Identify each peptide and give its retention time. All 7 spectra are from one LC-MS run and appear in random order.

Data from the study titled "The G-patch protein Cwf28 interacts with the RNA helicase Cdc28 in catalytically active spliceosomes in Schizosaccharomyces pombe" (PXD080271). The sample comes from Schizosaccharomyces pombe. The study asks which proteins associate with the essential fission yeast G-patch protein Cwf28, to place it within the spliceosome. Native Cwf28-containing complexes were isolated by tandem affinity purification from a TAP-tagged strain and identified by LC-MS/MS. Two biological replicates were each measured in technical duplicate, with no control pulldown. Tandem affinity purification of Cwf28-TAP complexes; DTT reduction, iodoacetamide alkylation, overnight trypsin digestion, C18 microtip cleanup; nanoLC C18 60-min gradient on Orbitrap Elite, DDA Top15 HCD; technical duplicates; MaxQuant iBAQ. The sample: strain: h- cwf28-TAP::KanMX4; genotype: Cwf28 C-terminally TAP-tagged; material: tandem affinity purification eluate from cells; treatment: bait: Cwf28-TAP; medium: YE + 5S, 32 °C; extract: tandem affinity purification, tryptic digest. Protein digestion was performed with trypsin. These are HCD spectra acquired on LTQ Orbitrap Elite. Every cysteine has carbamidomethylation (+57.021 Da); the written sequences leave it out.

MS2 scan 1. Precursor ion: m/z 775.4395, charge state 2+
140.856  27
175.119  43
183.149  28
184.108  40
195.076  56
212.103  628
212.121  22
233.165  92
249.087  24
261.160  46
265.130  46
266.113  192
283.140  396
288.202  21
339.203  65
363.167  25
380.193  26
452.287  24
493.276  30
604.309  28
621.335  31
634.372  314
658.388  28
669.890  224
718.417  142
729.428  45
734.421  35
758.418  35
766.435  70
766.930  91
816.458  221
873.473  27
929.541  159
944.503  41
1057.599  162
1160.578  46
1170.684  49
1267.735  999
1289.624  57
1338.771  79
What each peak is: y1 at 175.119; y2 at 288.202; y5 at 658.388; y6 at 729.428; y7 at 816.458; y8 at 929.541; y9 at 1057.599; y10 at 1170.684; y11 at 1267.735; y11 2+ at 634.372; y12 at 1338.771; y12 2+ at 669.890; y13 2+ at 718.417; b2 at 212.103; b3 at 283.140; b4 at 380.193; b5 at 493.276; b6 at 621.335; b7 at 734.421; b2-NH3 at 195.076; b3-H2O at 265.130; b3-NH3 at 266.113; b4-NH3 at 363.167; b6-NH3 at 604.309; a2 at 184.108; precursor-H2O 2+ at 766.435; precursor-NH3 2+ at 766.930; int(PIQ) at 339.203; int(PIQI) at 452.287
Best candidate: NPAPIQISAEQLLR [almost certain, 99%]
RT: 59.9 min

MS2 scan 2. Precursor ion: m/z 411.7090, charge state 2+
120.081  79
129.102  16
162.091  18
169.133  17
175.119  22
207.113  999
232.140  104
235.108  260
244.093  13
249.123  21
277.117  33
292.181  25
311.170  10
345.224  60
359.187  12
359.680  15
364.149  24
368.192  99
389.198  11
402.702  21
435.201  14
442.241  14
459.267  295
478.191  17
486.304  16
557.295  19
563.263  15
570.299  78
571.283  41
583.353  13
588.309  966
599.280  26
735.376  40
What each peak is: y1 at 175.119; y2 at 232.140; y3 at 345.224; y4 at 459.267; y5 at 588.309; y6 at 735.376; y6 2+ at 368.192; b2 at 235.108; b3 at 364.149; b4 at 478.191; y4-NH3 at 442.241; y5-H2O at 570.299; y5-NH3 at 571.283; y6-H2O 2+ at 359.187; y6-NH3 2+ at 359.680; a2 at 207.113; precursor-H2O 2+ at 402.702; int(EN) at 244.093; int(FE-CO) at 249.123; int(FE) at 277.117; immonium F at 120.081
Best candidate: SFENLGR [almost certain, 99%]
RT: 41.1 min

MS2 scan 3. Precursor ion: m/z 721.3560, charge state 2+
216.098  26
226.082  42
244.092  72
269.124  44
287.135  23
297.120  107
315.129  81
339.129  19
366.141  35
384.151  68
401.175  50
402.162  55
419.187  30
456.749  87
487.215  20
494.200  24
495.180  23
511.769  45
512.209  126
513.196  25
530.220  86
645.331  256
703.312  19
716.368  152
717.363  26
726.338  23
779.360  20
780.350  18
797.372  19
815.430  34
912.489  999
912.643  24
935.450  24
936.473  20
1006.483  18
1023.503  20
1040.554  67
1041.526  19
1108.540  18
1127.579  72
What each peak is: y6 at 645.331; y7 at 716.368; y8 at 815.430; y9 at 912.489; y9 2+ at 456.749; y10 at 1040.554; y11 at 1127.579; b2 at 244.092; b3 at 315.129; b4 at 402.162; b5 at 530.220; b7 at 726.338; b8 at 797.372; y10-H2O 2+ at 511.769; b2-H2O at 226.082; b3-H2O at 297.120; b4-H2O at 384.151; b5-H2O at 512.209; b5-NH3 at 513.196; b8-H2O at 779.360; b8-NH3 at 780.350; a2 at 216.098; a3 at 287.135; int(NASQ) at 401.175
Best candidate: ENASQPVAPSASQR [almost certain, 99%]
RT: 33.1 min

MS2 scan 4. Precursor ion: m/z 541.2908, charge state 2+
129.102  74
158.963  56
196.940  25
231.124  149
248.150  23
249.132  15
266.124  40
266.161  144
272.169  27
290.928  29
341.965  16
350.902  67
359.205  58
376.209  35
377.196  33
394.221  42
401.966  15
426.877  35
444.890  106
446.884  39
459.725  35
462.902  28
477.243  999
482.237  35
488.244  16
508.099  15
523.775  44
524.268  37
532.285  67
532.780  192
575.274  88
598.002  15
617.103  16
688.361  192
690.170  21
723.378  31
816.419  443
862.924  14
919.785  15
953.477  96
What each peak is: y2 at 272.169; y3 at 359.205; y4 at 488.244; y5 at 575.274; y6 at 688.361; y7 at 816.419; y8 at 953.477; y8 2+ at 477.243; b2 at 266.161; b3 at 394.221; b6 at 723.378; b2-H2O at 248.150; b2-NH3 at 249.132; b3-H2O at 376.209; b3-NH3 at 377.196; precursor-H2O 2+ at 532.285; precursor-NH3 2+ at 532.780; int(HQ) at 266.124
Best candidate: KHQLSESPR [almost certain, 99%]
RT: 25.7 min

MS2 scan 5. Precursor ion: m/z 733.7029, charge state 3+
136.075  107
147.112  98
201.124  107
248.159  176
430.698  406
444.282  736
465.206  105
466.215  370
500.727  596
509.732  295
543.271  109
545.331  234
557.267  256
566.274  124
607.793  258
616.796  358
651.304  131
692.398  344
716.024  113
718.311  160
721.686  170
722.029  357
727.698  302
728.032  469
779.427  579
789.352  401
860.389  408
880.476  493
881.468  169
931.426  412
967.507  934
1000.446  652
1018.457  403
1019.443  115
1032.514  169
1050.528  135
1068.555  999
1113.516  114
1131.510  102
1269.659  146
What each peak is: y1 at 147.112; y2 at 248.159; y4 at 444.282; y5 at 545.331; y6 at 692.398; y7 at 779.427; y8 at 880.476; y9 at 967.507; y10 at 1068.555; b7 at 718.311; b8 at 789.352; b9 at 860.389; b9 2+ at 430.698; b10 at 931.426; b10 2+ at 466.215; b11 at 1018.457; b11 2+ at 509.732; b12 2+ at 566.274; b13 2+ at 616.796; b11-H2O at 1000.446; b11-H2O 2+ at 500.727; b12-H2O 2+ at 557.267; b13-H2O 2+ at 607.793; b14-H2O 2+ at 651.304; precursor-H2O 3+ at 727.698; precursor-NH3 3+ at 728.032; int(SL) at 201.124; immonium Y at 136.075
Best candidate: ASHTTGYAAASLTSTSFTPVTK [almost certain, 99%]
RT: 48.3 min

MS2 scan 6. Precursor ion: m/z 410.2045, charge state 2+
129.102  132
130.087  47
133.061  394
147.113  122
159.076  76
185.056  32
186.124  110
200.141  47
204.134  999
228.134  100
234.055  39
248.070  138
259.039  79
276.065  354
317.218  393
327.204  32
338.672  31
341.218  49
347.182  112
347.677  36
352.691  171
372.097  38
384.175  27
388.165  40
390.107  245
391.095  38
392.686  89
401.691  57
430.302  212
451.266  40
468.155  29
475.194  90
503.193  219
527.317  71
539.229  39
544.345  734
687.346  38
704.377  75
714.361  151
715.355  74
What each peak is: y1 at 147.113; y2 at 204.134; y3 at 317.218; y4 at 430.302; y5 at 544.345; y6 at 704.377; y6 2+ at 352.691; b2 at 276.065; b3 at 390.107; b4 at 503.193; y1-H2O at 129.102; y1-NH3 at 130.087; y2-H2O at 186.124; y5-NH3 at 527.317; y6-NH3 at 687.346; b3-H2O at 372.097; a2 at 248.070; a4 at 475.194; precursor-NH3 2+ at 401.691; int(NL-CO) at 200.141; int(NL) at 228.134; int(NLL) at 341.218; int(CNL) at 388.165
Best candidate: DCNLLGK [almost certain, 99%]
RT: 41.7 min

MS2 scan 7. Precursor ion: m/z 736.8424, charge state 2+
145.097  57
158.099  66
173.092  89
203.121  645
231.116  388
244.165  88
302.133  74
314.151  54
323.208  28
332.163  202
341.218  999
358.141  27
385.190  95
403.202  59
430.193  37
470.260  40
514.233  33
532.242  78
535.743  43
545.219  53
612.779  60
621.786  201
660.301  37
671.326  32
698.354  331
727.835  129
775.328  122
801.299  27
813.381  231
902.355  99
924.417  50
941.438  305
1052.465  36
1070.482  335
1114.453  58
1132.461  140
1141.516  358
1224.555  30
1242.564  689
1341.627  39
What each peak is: y2 at 244.165; y3 at 341.218; y4 at 470.260; y6 at 698.354; y7 at 813.381; y8 at 941.438; y9 at 1070.482; y9 2+ at 535.743; y10 at 1141.516; y11 at 1242.564; y11 2+ at 621.786; y12 at 1341.627; y12 2+ at 671.326; b2 at 231.116; b3 at 332.163; b4 at 403.202; b5 at 532.242; b6 at 660.301; b7 at 775.328; b10 at 1132.461; y3-H2O at 323.208; y8-NH3 at 924.417; y9-H2O at 1052.465; y11-H2O at 1224.555; y11-H2O 2+ at 612.779; b3-H2O at 314.151; b4-H2O at 385.190; b5-H2O at 514.233; b10-H2O at 1114.453; a2 at 203.121; precursor-H2O 2+ at 727.835; int(TA-CO) at 145.097; int(TA) at 173.092; int(TAE) at 302.133; int(PME) at 358.141; int(TAEQ) at 430.193
Best candidate: MVTAEQDPMEPPK [almost certain, 99%]
RT: 43.8 min